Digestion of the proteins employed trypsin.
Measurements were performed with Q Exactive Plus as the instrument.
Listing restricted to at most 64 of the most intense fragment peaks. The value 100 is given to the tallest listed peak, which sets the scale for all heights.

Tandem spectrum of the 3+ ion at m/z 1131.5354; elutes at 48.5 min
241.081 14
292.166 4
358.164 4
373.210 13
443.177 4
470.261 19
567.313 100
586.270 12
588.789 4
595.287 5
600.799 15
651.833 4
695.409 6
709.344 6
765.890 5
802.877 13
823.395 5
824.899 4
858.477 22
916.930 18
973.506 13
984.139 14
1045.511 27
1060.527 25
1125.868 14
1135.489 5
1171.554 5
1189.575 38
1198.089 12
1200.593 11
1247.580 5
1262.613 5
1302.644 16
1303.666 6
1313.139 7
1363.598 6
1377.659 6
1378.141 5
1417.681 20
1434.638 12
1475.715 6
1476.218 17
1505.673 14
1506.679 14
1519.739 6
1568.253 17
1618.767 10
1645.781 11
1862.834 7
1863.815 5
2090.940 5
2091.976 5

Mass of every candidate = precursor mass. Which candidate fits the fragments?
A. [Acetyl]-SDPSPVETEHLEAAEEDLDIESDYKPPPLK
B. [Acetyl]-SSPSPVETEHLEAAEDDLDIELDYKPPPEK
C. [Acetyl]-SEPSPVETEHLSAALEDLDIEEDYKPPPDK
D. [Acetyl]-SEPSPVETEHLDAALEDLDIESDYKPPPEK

The answer is D.

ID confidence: firm
Assignments:
  373.210 y3
  470.261 y4
  567.313 y5
  695.409 y6
  858.477 y7
  973.506 y8
  1060.527 y9
  1189.575 y10
  595.287 y10²⁺
  1302.644 y11
  651.833 y11²⁺
  1417.681 y12
  709.344 y12²⁺
  765.890 y13²⁺
  1645.781 y14
  823.395 y14²⁺
  1198.089 y21²⁺
  1262.613 y22²⁺
  1313.139 y23²⁺
  1377.659 y24²⁺
  1475.715 y26²⁺
  1045.511 y28³⁺
  443.177 b4
  1135.489 b10
  1363.598 b12
  1434.638 b13
  1505.673 b14
  1618.767 b15
  1862.834 b17
  2090.940 b19
  1171.554 y10-H2O
  241.081 b2-H2O
  1125.868 parent-NH3³⁺
  292.166 internal YK
  1476.218 y26²⁺+i
  1506.679 b14+i